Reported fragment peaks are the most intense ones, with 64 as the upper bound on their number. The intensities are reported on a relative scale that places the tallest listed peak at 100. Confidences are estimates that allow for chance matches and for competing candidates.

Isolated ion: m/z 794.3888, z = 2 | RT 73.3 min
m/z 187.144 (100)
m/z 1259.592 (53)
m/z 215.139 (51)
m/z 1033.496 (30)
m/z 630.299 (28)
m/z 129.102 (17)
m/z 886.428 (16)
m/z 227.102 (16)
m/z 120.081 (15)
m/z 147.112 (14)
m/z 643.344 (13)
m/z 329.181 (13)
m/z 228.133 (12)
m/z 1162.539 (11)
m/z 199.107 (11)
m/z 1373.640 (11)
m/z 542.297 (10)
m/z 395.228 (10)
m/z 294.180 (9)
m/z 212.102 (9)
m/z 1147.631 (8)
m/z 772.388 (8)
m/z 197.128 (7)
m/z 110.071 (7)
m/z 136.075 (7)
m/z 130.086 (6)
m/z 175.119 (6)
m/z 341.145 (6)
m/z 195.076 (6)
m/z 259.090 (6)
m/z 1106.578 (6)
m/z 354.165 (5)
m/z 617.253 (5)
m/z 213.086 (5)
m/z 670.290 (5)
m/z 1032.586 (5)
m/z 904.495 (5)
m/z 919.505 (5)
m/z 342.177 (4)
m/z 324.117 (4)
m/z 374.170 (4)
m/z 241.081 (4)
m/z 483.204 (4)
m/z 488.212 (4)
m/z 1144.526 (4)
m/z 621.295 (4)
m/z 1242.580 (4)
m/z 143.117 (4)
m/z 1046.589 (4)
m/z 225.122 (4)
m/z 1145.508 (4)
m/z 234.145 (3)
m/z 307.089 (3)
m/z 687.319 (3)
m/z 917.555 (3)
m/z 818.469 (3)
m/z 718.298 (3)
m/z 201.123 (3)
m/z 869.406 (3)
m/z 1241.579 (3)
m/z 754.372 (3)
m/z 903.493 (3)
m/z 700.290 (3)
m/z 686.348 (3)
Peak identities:
* 147.112 = y1
* 294.180 = y2
* 395.228 = y3
* 542.297 = y4
* 643.344 = y5
* 772.388 = y6
* 886.428 = y7
* 1033.496 = y8
* 1162.539 = y9
* 1259.592 = y10
* 630.299 = y10++
* 1373.640 = y11
* 687.319 = y11++
* 215.139 = b2
* 329.181 = b3
* 129.102 = y1-H2O
* 130.086 = y1-NH3
* 754.372 = y6-H2O
* 869.406 = y7-NH3
* 1144.526 = y9-H2O
* 1145.508 = y9-NH3
* 1241.579 = y10-H2O
* 621.295 = y10-H2O++
* 197.128 = b2-H2O
* 187.144 = a2
* 199.107 = int(PE-CO)
* 212.102 = int(NP)
* 227.102 = int(PE)
* 228.133 = int(LN)
* 341.145 = int(NPE)
* 374.170 = int(PEF)
* 488.212 = int(NPEF)
* 617.253 = int(PEFNE)
* 718.298 = int(PEFNET)
* 120.081 = immonium F
* 1242.580 = y10-H2O isotope
Candidates, best first:
  TLNPEFNETFTFK, 99%
Modifications: none
Elemental formula: C74H106N16O23
Calculated monoisotopic mass: 1586.7617 Da
Explained intensity: 80%
Neutral mass: 1586.763 Da

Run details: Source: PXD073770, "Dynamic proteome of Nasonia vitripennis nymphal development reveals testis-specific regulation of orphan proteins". The sample was sourced from Nasonia vitripennis. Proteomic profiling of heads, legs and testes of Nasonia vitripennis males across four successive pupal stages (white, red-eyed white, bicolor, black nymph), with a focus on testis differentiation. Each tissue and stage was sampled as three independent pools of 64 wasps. Protein cleavage by trypsin. Source instrument: Q Exactive HF.